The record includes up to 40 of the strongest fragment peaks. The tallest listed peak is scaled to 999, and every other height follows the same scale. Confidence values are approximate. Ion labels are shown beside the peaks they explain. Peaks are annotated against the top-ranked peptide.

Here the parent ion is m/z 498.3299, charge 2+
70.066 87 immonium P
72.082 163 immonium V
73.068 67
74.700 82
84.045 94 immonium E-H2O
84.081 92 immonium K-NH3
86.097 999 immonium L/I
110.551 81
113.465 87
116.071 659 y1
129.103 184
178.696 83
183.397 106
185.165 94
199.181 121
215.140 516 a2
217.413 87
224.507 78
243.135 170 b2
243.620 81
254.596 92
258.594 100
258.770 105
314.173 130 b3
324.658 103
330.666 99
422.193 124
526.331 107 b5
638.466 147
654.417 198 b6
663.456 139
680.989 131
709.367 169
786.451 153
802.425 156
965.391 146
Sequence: LEAVLKLLP (confidence 95%)
Mods: none
Theoretical neutral mass: 994.6427 Da
Matched intensity: 53%
From protein: Fucose mutarotase (FUOM, A2VDF0)
Precursor neutral mass: 994.645 Da

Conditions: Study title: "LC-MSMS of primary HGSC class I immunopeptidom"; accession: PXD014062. The analysed material came from Homo sapiens. The sample: material: ovarian tumor tissue; clinical group: high-grade serous ovarian carcinoma; extract: MHC class I immunoprecipitated peptides (W6/32). Enzyme: none (no digestion step). For these measurements the instrument was Q Exactive HF.